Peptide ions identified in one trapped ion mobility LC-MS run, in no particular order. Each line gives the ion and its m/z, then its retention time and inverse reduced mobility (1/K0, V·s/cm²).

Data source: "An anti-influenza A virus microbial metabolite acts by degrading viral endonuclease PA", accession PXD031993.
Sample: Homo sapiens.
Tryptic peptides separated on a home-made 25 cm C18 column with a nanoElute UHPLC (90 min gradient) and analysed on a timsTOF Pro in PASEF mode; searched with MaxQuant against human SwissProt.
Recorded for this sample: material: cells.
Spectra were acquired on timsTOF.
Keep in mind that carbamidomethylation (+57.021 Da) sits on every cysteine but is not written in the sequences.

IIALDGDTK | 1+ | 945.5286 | 26.3 min | 1.142
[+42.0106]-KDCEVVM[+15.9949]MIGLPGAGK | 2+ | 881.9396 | 57.8 min | 1.127
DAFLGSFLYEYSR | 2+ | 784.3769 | 80.9 min | 1.080